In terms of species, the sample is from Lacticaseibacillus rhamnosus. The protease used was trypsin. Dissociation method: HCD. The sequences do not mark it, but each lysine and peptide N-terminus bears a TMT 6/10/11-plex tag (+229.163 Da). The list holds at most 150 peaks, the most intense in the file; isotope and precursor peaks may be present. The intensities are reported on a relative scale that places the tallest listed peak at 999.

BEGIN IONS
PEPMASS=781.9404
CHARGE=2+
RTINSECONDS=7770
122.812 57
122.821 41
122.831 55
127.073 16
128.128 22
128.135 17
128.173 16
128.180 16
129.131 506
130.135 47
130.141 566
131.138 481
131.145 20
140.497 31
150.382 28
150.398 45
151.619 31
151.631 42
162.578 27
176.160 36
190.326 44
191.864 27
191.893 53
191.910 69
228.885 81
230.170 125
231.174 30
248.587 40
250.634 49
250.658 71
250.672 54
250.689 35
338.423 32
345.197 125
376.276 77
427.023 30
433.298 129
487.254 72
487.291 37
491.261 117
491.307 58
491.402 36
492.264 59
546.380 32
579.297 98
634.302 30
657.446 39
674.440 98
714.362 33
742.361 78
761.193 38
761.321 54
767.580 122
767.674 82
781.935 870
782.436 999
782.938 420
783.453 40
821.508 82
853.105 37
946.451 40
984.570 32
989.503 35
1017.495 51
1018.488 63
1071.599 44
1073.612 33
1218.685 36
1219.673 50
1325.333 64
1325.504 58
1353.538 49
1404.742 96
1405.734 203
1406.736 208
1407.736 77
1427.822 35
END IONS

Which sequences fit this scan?
DFSYFGALGK
P(correct): 99%
Close rivals: none found

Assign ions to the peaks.
precursor 2+ isotope 782.436
precursor 2+ 781.935
reporter 130.141
reporter 129.131
reporter 131.138
precursor 2+ 2nd isotope 782.938
y(2) 433.298
b(1) 345.197
tag ion 230.170
b(3) 579.297
y(5) 674.440
y(6) 821.508
b(4) 742.361
y(1) 376.276
b(7) 1017.495
reporter 130.135
y(8) 1071.599
b(6) 946.451
a(4) 714.362
y(7) 984.570
y(3) 546.380
tag ion isotope 231.174
reporter 128.128
reporter 131.145
reporter 128.135

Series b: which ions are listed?
b1, b3, b4, b6 and b7.

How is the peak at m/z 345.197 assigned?
At m/z 345.197: b(1), corresponding to the first residue (D), charge 1+.

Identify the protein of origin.
Redox-sensing transcriptional repressor Rex (rex, A0A0J6UAS5), residues 51 to 60.